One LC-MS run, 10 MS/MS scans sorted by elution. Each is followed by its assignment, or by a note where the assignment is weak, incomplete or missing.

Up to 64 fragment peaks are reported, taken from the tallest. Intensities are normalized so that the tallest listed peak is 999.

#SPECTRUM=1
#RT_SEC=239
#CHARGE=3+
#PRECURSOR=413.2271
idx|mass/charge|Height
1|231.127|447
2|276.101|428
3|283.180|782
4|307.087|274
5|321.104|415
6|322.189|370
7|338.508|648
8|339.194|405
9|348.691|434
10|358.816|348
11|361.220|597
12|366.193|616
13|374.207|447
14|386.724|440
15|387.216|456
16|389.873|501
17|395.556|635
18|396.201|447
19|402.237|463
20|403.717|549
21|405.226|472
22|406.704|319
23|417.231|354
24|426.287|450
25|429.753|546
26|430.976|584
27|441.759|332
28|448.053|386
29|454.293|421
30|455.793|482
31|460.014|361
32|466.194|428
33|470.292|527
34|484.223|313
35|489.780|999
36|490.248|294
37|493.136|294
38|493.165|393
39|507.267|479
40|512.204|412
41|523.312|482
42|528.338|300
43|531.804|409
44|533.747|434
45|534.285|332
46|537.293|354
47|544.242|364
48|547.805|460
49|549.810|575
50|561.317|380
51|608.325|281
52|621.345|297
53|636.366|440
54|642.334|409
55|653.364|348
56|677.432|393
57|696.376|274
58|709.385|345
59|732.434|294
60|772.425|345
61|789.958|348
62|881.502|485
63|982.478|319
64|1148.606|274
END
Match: GTTPGKGGQKHLG
Certainty: 90%
Ion assignments:
489.780	y10++
881.502	y9
348.691	y7++
696.376	y7

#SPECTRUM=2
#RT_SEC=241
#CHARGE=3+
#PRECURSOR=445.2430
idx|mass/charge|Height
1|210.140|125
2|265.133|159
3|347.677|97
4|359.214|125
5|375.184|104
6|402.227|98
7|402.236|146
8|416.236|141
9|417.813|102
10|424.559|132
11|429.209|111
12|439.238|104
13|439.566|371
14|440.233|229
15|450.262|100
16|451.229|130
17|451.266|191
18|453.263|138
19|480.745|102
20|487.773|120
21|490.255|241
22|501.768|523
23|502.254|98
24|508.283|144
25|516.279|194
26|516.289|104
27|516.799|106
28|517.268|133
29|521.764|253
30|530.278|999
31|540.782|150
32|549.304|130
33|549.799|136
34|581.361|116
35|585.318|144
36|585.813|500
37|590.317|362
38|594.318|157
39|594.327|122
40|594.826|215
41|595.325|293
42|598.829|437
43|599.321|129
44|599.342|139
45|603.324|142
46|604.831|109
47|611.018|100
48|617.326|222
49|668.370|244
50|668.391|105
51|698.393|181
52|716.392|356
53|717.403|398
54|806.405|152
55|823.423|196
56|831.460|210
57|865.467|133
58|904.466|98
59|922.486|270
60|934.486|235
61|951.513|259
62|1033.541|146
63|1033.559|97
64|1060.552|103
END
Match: HVNRPINGNGKQ
Certainty: 99%
Ion assignments:
530.278	b10++
501.768	b9++
585.813	b11-NH3++
598.829	y11++
439.566	precursor-NH3+++
590.317	y11-NH3++
521.764	b10-NH3++
490.255	b4-NH3
831.460	b7
540.782	y10-NH3++
585.318	b11-H2O++
416.236	b7++
549.304	y10++
359.214	b6++
594.327	b11++
429.209	y4-NH3
439.238	precursor-H2O+++

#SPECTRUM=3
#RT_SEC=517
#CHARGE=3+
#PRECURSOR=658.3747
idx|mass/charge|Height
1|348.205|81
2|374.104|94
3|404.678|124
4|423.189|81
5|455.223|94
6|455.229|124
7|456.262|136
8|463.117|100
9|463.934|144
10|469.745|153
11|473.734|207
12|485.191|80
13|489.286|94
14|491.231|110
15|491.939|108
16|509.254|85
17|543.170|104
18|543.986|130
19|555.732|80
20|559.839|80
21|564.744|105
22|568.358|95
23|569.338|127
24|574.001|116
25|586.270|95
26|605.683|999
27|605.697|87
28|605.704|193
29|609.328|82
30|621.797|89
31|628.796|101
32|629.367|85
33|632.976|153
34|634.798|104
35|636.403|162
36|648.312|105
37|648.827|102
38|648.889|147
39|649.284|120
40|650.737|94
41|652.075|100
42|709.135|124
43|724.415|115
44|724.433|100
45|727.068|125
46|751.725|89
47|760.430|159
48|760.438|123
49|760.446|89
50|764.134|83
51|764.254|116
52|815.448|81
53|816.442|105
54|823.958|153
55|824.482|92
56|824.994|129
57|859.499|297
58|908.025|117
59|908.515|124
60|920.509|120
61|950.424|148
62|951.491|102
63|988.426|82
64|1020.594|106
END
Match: SAPAQAPKGAQAPKGAQAPVK
Certainty: 90%
Ion assignments:
859.499	y18++
823.958	y17++
908.025	y19++
724.415	y15++
455.223	b5
815.448	y17-NH3++

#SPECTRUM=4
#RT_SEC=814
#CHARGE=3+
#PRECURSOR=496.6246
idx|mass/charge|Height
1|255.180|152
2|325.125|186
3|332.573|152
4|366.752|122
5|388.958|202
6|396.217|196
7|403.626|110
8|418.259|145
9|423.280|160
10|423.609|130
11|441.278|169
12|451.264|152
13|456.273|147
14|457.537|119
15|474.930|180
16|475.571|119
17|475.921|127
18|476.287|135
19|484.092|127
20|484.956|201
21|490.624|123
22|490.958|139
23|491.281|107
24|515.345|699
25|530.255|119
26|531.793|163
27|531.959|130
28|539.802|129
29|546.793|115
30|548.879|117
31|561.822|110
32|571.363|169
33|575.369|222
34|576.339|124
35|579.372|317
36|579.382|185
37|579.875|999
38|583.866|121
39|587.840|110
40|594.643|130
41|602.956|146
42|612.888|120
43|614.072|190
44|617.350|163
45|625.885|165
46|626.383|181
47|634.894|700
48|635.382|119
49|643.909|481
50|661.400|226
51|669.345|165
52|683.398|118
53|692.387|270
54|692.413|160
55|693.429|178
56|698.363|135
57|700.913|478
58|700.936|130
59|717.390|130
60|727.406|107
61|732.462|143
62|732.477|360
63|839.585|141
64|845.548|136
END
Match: SDQQALLSKRLKT
Certainty: 90%
Ion assignments:
634.894	y11-NH3++
515.345	y9++
700.913	y12++
732.477	y6
579.372	y10++
423.280	y7++
692.413	y12-NH3++
490.958	precursor-H2O+++ M+1
845.548	y7
490.624	precursor-H2O+++

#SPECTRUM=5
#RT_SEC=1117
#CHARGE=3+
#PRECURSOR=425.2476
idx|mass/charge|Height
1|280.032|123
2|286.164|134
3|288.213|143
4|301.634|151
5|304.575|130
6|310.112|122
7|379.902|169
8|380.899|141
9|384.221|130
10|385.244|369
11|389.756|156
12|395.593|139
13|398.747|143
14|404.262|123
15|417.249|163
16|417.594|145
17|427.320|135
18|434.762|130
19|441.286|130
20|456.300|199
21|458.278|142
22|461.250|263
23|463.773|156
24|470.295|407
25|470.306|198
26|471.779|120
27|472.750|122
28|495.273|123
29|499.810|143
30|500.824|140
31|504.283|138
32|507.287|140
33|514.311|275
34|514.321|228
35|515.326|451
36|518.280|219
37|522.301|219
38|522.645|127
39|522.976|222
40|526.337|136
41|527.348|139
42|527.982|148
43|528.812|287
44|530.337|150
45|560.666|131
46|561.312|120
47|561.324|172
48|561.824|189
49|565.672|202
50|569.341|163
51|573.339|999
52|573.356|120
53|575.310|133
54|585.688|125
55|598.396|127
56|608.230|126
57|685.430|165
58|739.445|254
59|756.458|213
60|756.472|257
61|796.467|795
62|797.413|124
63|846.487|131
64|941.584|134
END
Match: GAFGGKASKPGLLA
Certainty: 99%
Ion assignments:
573.339	y12++
470.295	y5
739.445	y8-NH3
518.280	b6
756.458	y8
685.430	y7
499.810	y11++
941.584	y10
598.396	y6

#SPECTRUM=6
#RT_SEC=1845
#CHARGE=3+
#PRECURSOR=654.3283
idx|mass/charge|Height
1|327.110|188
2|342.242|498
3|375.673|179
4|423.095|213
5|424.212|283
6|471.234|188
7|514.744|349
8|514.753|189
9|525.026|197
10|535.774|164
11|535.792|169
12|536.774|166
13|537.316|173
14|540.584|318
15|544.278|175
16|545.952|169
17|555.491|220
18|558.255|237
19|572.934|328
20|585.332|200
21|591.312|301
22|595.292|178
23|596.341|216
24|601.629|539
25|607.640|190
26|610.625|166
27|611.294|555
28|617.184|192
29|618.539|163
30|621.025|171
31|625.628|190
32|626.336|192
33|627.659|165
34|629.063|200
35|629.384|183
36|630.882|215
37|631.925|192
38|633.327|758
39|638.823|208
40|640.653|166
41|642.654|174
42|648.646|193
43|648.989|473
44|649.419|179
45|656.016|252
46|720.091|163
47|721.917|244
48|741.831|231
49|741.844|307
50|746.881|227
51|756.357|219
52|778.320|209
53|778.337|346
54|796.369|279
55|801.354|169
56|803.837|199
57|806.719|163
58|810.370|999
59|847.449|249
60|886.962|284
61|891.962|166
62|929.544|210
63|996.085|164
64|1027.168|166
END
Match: [Acetyl]-M[Oxidation]HHQSVLHSGYFHPLL
Certainty: 90%
Ion assignments:
810.370	b13++
342.242	y3
514.744	b8++
778.337	b6
591.312	y15+++
558.255	b9++
741.831	b12++
648.646	precursor-NH3+++
327.110	b2
801.354	b13-H2O++
535.774	y9++

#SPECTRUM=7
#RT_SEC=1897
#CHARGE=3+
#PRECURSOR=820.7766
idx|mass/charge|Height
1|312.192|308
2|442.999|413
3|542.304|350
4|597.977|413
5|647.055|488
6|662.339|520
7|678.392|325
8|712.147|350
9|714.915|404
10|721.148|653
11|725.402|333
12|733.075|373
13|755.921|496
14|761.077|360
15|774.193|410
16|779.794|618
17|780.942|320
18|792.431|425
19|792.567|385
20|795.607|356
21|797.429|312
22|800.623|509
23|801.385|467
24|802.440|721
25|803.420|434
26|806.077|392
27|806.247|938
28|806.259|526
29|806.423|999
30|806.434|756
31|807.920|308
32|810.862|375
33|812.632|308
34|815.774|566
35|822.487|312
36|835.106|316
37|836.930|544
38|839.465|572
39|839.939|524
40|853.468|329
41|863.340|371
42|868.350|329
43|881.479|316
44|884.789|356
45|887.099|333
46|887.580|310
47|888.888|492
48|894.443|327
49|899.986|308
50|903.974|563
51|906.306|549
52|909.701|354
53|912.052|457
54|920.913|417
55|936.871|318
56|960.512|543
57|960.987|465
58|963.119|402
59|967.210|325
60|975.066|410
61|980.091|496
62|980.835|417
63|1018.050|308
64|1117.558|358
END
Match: EVAQLIQGGRLINYEMSKRPSA
Certainty: 60%
Ion assignments:
839.465	b8
903.974	y16++
960.512	y17++
839.939	y15++

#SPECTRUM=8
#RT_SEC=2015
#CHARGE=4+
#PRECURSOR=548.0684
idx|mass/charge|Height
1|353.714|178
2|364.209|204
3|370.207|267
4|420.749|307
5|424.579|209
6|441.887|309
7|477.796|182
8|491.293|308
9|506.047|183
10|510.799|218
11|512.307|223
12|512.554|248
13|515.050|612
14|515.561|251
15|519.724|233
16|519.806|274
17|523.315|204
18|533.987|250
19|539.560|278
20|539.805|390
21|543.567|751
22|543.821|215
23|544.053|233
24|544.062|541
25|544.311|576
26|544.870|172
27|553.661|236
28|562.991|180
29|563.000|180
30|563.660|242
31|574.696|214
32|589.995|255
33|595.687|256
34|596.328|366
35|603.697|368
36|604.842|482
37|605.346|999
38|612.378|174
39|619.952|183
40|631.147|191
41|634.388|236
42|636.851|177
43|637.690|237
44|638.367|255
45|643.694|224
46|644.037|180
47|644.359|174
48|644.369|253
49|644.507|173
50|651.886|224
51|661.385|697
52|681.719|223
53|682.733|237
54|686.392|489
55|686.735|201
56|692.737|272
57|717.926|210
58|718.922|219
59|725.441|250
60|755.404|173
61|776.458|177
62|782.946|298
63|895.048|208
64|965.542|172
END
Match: SGPKKQELLDALIRHLEKN
Certainty: 90%
Ion assignments:
543.567	precursor-H2O++++
661.385	y11++
686.392	b18+++
604.842	y10++
539.805	b10-H2O++
596.328	y10-NH3++
491.293	b9++
370.207	b4
643.694	b17+++
543.821	precursor-H2O++++ M+1
717.926	y12++
562.991	b15+++
755.404	b7

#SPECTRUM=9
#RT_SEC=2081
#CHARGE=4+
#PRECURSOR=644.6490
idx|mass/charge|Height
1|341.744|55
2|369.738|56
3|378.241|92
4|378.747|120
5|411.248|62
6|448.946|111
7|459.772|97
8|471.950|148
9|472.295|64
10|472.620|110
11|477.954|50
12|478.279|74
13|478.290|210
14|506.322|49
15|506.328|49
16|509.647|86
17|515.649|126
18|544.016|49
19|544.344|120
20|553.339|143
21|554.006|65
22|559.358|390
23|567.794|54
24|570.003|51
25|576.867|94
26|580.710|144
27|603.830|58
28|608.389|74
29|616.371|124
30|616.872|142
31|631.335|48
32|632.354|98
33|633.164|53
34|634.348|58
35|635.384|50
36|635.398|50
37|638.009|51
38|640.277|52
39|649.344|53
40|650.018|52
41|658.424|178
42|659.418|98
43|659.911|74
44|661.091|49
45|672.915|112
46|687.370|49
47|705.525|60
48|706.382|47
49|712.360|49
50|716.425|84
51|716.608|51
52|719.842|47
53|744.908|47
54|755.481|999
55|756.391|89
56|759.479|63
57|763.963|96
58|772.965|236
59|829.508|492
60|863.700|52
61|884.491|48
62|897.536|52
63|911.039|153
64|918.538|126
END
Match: TRKLPIKGAEHLSLLYPVAVRTL
Certainty: 90%
Ion assignments:
755.481	y7
829.508	b15++
559.358	y5
772.965	b14++
658.424	y6
911.039	b16++
553.339	b15+++
616.872	b11++ M+1
918.538	y8
515.649	b14+++
616.371	b11++
672.915	b12++
448.946	b12+++
459.772	y8++
763.963	b14-H2O++
378.241	y7++
716.425	b13++
411.248	b11+++
477.954	b13+++

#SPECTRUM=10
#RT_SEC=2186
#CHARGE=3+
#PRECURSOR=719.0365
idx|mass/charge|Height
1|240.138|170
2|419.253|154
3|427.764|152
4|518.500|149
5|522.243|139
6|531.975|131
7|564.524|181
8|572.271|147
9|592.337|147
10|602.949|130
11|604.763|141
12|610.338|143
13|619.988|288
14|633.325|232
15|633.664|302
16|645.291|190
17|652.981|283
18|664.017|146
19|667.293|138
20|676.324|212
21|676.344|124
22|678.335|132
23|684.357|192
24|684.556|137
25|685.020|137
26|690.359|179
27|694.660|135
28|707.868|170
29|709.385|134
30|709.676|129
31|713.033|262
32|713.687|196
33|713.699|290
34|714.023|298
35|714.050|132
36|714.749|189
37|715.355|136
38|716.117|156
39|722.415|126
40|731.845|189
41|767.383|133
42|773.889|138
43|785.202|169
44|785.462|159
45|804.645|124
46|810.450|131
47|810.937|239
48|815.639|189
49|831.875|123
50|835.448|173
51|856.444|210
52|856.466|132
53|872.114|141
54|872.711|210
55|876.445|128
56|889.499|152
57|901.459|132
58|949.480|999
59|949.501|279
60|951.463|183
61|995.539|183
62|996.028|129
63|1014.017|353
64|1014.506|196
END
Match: KEPMTVSSDQMAKLRSLFS
Certainty: 90%
Ion assignments:
949.480	y17++
1014.017	y18++
633.664	y17+++ M+1
713.033	precursor-H2O+++
633.325	y17+++
835.448	y15++
240.138	b2-H2O
773.889	b14++
722.415	y6
676.344	y18+++

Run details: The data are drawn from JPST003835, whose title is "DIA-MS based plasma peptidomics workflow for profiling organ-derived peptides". The origin of the sample is Mus musculus. Conditions of this sample: material: liver; extract: endogenous peptide extract. No protease step here; the peptides were measured undigested. Instrument | timsTOF HT.